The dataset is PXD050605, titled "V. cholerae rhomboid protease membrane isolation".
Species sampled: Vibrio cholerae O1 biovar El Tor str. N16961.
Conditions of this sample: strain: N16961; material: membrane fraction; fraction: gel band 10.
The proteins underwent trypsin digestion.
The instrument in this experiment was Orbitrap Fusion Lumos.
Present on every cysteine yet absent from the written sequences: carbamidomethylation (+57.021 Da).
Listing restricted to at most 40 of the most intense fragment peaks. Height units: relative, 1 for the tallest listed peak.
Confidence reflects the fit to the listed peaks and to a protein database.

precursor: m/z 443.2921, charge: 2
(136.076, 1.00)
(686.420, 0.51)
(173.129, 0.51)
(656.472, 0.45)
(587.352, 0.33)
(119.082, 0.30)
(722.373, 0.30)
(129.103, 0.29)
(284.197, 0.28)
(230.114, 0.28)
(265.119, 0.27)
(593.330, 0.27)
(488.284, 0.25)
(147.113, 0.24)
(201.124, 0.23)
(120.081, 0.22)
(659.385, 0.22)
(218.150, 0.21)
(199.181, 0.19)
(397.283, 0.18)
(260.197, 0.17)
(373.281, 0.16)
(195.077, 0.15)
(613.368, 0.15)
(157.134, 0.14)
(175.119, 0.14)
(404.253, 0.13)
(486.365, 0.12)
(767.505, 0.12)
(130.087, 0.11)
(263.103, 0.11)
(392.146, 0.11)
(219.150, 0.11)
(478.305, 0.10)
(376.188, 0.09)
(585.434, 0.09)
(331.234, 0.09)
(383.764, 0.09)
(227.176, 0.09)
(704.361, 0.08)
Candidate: TQAVILLK, 99%
Calculated monoisotopic mass: 884.5695 Da
Precursor mass error: +0.2 ppm
Backbone bonds with an ion: 6 of 7
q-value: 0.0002
From protein: Transcriptional regulator, LuxR family (VC_2702, Q9KNN0)
Location: 198-205
Species: Vibrio cholerae
Order taken from the database: T1-Q2
Assignments:
656.472 y6
129.103 y1-H2O
230.114 b2
147.113 y1
260.197 y2
373.281 y3
486.365 y4
767.505 y7-NH3
130.087 y1-NH3
585.434 y5